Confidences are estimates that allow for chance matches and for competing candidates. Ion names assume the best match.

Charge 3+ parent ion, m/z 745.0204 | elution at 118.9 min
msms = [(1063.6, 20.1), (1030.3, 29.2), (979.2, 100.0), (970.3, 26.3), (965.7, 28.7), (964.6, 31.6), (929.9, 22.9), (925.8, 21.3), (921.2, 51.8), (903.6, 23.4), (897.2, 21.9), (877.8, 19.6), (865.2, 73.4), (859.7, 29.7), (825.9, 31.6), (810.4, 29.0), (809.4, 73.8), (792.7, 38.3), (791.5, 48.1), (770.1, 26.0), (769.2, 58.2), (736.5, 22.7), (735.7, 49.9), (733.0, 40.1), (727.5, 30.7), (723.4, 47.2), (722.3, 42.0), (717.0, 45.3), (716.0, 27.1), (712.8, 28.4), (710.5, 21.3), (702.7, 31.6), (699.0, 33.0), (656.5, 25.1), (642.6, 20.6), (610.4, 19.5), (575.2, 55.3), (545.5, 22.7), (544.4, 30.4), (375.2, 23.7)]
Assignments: y3 = 375.2 | y5 = 575.2 | y10-H2O 2+ = 610.4 | b10 2+ = 656.5 | b11 2+ = 712.8 | y6 = 722.3 | y13 2+ = 791.5 | y7 = 809.4 | y7 iso1 = 810.4 | y14 2+ = 865.2 | b15 2+ = 929.9 | y16 2+ = 979.2 | b17 2+ = 1030.3
Top candidate: FEDLFSKEEWLSM(+15.99)SLAER
Estimated confidence: 99%
Calculated mass: 2232.0409 Da; Error: -0.7 ppm; Share of listed intensity explained: 40%; Protein's organism: Staphylococcus aureus; Residues the ladder does not order: F1-E2, D3-L4, S6-W10, S14-L15, A16-E17

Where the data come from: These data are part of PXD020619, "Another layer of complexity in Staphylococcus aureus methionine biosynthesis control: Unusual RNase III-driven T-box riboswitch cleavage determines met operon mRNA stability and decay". Taxonomy: Staphylococcus aureus subsp. aureus str. Newman. Sample conditions: strain: Newman; material: cells; medium: chemically defined medium without methionine; treatment: methionine addition after methionine deprivation; dose: 10 mM methionine; time: 60 min after methionine addition; method: Orbitrap Elite, label-free. Peptides were generated by digestion with trypsin. Peptide fragmentation: CID. MS2 resolution: low (0.5 m/z tolerance).